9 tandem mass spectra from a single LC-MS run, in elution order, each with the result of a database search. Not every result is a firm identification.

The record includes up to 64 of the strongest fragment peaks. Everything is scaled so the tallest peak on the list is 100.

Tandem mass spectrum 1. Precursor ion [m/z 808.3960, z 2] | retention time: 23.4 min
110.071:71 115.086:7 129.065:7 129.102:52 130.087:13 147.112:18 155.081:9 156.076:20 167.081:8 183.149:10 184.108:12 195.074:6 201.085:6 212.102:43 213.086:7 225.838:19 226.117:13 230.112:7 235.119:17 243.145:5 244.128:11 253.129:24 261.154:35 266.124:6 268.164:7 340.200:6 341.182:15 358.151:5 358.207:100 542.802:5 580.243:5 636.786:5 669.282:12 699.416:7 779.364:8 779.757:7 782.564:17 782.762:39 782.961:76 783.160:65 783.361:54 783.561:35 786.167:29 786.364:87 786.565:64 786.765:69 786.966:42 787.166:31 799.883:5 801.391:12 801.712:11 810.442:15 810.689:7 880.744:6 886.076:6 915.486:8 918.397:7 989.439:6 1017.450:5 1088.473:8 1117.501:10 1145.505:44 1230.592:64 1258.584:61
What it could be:
  AEDTDRETVAGIPNK - 0.99
Precursor error: -4.6 ppm | Bond coverage: 8 of 14 | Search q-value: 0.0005
Fragment assignments:
129.102  y1-18
130.087  y1-17
147.112  y1
201.085  b2
243.145  y2-18
244.128  y2-17
261.154  y2
268.164  internal GIP
341.182  y3-17
358.207  y3
542.802  y10^2+
799.883  parent-17^2+
1017.450  b9
1088.473  b10
1117.501  a11
1145.505  b11
1230.592  a12
1258.584  b12

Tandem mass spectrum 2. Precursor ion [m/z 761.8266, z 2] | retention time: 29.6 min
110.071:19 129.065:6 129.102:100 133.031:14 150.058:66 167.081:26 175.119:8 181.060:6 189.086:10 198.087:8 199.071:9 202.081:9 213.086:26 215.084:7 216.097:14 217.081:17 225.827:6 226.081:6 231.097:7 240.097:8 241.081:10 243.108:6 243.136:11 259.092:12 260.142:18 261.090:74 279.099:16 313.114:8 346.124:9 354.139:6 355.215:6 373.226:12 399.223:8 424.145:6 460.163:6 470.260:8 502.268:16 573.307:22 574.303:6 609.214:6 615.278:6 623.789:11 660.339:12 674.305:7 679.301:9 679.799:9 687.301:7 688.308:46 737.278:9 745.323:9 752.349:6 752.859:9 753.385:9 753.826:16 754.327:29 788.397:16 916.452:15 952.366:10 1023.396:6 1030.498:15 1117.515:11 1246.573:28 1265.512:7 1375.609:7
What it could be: no reliable match

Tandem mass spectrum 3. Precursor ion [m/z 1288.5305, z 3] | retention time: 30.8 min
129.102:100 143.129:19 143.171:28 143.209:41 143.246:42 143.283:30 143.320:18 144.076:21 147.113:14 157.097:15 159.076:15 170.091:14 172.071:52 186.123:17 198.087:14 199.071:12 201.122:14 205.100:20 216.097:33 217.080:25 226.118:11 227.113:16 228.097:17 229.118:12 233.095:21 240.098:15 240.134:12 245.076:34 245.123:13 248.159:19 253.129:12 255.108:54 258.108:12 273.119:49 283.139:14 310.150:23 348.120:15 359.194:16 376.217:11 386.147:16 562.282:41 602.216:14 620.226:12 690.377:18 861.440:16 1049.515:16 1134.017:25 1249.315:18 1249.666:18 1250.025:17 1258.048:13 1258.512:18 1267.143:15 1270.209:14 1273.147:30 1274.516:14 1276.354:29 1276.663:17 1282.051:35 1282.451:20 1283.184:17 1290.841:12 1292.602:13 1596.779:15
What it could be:
  (cam)-GGTMTDLDEQEDESMETTGKDEDENSTGNKGEQTK - 0.30
  GGTM(cam)TDLDEQEDESMETTGKDEDENSTGNKGEQTK - 0.05
Fragment assignments, assuming the first:
129.102  y1-18
144.076  a2
147.113  y1
172.071  b2
245.123  a3
248.159  y2
255.108  b3-18
273.119  b3
348.120  internal MTD
359.194  y3-17
376.217  y3
386.147  b4-18
562.282  y5
602.216  b6-18
620.226  b6
690.377  y6
861.440  y8
1049.515  y10
1258.048  y23^2+
1292.602  y12

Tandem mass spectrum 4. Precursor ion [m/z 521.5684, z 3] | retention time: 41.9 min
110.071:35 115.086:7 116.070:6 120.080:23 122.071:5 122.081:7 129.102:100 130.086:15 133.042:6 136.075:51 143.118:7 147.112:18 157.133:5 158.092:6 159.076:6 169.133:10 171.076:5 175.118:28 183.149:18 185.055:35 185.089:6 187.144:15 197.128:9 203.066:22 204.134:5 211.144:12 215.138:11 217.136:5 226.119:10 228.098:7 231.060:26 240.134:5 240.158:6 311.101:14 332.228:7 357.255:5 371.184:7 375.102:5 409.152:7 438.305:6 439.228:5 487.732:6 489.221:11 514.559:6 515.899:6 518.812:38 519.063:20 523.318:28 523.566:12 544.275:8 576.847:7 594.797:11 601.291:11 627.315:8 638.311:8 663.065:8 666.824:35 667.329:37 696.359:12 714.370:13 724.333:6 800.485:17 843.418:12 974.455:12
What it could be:
  DDGSTLMEID(-h2o)GDKGK - 0.45
  DDGSTLMEIDGD(-h2o)KGK - 0.45
Fragment assignments, assuming the first:
129.102  y1-18
130.086  y1-17
147.112  y1
203.066  a2
204.134  y2
231.060  b2
332.228  y3
487.732  y9^2+
515.899  parent-17^3+
544.275  y10^2+
594.797  y11^2+
601.291  y6
638.311  y12^2+
666.824  y13^2+
667.329  y13^2+ isotope
696.359  y7-18
714.370  y7
724.333  y14^2+
843.418  y8
974.455  y9

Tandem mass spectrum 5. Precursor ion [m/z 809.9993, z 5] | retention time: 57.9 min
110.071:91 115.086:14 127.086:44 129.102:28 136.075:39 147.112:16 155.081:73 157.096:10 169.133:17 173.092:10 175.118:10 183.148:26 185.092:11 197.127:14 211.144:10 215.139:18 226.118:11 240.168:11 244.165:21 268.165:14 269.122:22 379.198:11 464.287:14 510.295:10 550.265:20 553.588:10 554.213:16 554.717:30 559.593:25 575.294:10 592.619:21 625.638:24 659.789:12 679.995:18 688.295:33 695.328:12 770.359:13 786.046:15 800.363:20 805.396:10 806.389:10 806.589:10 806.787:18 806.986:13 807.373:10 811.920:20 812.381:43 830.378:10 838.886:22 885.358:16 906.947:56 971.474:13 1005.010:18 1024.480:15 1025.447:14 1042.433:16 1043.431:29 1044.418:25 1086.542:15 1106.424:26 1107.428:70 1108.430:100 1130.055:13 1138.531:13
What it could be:
  RHQGTVTEDKN(deam)NASHVVYPVPGNLEEEEWVRPVMK - 0.30
  RHQGTVTEDKNN(deam)ASHVVYPVPGNLEEEEWVRPVMK - 0.25
Fragment assignments, assuming the first:
110.071  imm H
129.102  y1-18
136.075  imm Y
147.112  y1
269.122  internal PGN
559.593  b15^3+
592.619  b16^3+
625.638  b17^3+
679.995  b18^3+
770.359  b14^2+
806.389  parent-18^5+
806.589  parent-17^5+
806.787  parent-17^5+ isotope
806.986  parent-17^5+ 2nd isotope
830.378  b15-17^2+
838.886  b15^2+
906.947  y15^2+
1005.010  y17^2+
1024.480  b9
1086.542  y18^2+

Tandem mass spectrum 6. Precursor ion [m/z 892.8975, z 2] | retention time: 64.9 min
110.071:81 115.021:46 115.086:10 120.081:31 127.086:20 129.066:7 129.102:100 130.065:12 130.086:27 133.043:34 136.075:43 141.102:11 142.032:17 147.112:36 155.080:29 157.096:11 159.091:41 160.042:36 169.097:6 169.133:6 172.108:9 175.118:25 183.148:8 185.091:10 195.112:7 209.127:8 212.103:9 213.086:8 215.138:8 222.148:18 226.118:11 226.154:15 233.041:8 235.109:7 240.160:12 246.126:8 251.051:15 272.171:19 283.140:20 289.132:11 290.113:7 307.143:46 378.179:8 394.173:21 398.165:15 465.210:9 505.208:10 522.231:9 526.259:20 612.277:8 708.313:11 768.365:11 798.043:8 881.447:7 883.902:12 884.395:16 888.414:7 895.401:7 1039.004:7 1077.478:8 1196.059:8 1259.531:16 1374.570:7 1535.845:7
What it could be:
  KPGQN(deam)FMC(cam)LWQSC(cam)K - 0.98
Precursor error: -2.2 ppm | Bond coverage: 8 of 13 | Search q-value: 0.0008
Fragment assignments:
120.081  imm F
129.102  y1-18
130.086  y1-17
133.043  imm C(cam)
147.112  y1
159.091  imm W
209.127  b2-17
226.154  b2
283.140  internal PGQ
289.132  y2-18
290.113  y2-17
307.143  y2
394.173  y3
398.165  internal PGQN(deam)
505.208  y4-17
522.231  y4
526.259  b5
708.313  y5
1077.478  b9
1259.531  y9
1374.570  y10

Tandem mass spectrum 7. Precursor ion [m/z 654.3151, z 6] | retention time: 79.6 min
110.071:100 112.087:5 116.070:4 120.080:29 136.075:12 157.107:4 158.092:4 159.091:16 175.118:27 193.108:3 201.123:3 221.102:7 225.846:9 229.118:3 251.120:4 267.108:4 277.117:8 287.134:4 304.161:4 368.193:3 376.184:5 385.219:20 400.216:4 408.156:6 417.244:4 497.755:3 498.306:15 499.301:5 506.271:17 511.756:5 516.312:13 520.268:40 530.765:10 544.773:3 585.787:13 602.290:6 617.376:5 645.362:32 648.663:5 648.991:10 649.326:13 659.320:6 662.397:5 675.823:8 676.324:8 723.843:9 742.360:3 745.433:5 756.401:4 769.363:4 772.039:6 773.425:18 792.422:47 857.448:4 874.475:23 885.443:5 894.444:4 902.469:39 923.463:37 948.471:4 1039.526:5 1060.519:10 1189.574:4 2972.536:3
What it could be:
  DLHEDNVTEQTHHIIIPSYAAWFDYNSVHAIER - 0.90
Precursor error: -2.2 ppm | Bond coverage: 9 of 32 | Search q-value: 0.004
Fragment assignments:
110.071  imm H
112.087  imm R-17
120.080  imm F
136.075  imm Y
157.107  y1-18
158.092  y1-17
159.091  imm W
175.118  y1
201.123  a2
229.118  b2
287.134  y2-17
304.161  y2
400.216  y3-17
417.244  y3
544.773  y9^2+
602.290  y10^2+
675.823  y11^2+
676.324  y11^2+ isotope
772.039  b20^3+
948.471  b16^2+

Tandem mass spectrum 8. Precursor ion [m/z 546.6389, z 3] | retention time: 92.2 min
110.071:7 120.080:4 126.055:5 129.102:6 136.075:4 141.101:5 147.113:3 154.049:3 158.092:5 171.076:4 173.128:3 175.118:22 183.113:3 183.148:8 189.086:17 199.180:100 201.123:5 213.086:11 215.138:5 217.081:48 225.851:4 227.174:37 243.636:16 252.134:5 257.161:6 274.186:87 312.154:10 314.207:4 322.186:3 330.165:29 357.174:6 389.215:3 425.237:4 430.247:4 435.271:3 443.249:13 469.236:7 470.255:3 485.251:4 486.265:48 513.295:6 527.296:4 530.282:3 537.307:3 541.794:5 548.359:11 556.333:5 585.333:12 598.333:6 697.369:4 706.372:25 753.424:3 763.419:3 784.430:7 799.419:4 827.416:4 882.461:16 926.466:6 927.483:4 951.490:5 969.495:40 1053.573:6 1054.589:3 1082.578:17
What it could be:
  LISEILSES(-h2o)VVPDVR - 0.70
  LISEILSE(-h2o)SVVPDVR - 0.15
Fragment assignments, assuming the first:
158.092  y1-17
173.128  internal IS-28
175.118  y1
183.113  internal IS-18
189.086  internal SE-28
199.180  a2
201.123  internal IS
213.086  internal PD
217.081  internal SE
227.174  b2
243.636  y4^2+
257.161  y2-17
274.186  y2
312.154  internal VPD
314.207  b3
330.165  internal ISE
389.215  y3
425.237  b4-18
443.249  b4
469.236  y4-17
485.251  y9^2+
486.265  y4
541.794  y10^2+
556.333  b5
585.333  y5
598.333  y11^2+
697.369  y13-18^2+
706.372  y13^2+
753.424  y7
882.461  y8
951.490  y9-18
969.495  y9
1053.573  b10
1082.578  y10

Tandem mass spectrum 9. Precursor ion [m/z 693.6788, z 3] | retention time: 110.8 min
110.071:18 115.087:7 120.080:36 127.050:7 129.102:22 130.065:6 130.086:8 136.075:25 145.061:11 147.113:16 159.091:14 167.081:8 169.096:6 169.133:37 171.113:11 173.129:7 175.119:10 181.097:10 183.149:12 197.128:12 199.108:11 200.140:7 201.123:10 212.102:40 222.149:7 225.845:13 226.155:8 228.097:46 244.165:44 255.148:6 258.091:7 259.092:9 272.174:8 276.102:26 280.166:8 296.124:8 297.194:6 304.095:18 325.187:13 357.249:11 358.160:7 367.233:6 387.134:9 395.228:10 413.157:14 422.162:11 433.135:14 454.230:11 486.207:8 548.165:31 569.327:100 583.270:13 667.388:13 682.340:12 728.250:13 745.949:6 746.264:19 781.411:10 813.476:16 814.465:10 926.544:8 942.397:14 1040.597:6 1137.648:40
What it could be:
  (cam)-DMEDPTPVPNIEEVVLPK - 0.55
  DM(cam)EDPTPVPNIEEVVLPK - 0.10
  D(cam)MEDPTPVPNIEEVVLPK - 0.05
Fragment assignments, assuming the first:
129.102  y1-18
130.086  y1-17
145.061  a1
147.113  y1
169.133  internal PV-28
171.113  internal PT-28
181.097  internal PT-18
197.128  internal PV
199.108  internal PT
212.102  internal PN
226.155  y2-18
244.165  y2
259.092  internal EE
276.102  a2
304.095  b2
325.187  internal PNI
357.249  y3
358.160  internal EEV
395.228  internal PTPV
433.135  b3
454.230  internal PNIE
548.165  b4
569.327  y10^2+
583.270  internal PNIEE
667.388  y12^2+
682.340  internal PNIEEV
728.250  b6-18
746.264  b6
813.476  y7
1040.597  y9
1137.648  y10

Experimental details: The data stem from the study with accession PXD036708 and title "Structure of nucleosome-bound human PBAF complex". This sample is of Homo sapiens origin. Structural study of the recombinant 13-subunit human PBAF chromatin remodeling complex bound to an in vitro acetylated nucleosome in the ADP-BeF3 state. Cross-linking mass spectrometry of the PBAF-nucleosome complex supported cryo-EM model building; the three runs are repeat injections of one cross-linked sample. Proteolysis was carried out with trypsin. Mass spectrometer Q Exactive, fragmentation HCD.